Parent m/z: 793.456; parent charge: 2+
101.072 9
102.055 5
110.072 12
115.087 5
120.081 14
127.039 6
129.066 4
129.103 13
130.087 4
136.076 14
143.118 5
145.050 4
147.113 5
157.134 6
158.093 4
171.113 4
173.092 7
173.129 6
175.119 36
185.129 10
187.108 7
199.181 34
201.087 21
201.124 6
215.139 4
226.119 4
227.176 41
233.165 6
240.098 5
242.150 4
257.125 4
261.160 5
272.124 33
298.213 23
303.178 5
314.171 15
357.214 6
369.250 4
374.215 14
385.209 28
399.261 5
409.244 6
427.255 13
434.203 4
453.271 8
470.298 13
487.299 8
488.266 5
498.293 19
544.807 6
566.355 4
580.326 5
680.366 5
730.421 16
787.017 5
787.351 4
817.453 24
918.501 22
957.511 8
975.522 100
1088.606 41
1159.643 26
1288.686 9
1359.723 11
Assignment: LLAEALGTSGK(+58.01)IAQR - 75%
Measured neutral mass: 1584.897 Da
Fragment ions: imm(Q) 101.072, imm(E) 102.055, internal-LG-28 143.118, internal-LA-28 157.134, y1-17 158.093, internal-LG 171.113, internal-AE-28 173.092, y1 175.119, internal-LA 185.129, a2 199.181, internal-AE 201.087, b2 227.176, internal-ALG 242.150, internal-AEA 272.124, b3 298.213, y2 303.178, internal-LAE 314.171, internal-GK(+58.01)I 357.214, y3 374.215, internal-LAEA 385.209, a4 399.261, b4-18 409.244, b4 427.255, a5 470.298, y4 487.299, y9^2 488.266, b5 498.293, y10^2 544.807, y11^2 580.326, y13^2 680.366, y6 730.421, y7 817.453, y8 918.501, y9-18 957.511, y9 975.522, y10 1088.606, y11 1159.643, y12 1288.686, y13 1359.723

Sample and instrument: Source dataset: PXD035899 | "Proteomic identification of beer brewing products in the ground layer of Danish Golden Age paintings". Sample details: material: painting ground layer (canvas). Enzymatic digestion was performed using trypsin. The mass spectrometer used was Q Exactive HF, with HCD as the fragmentation method.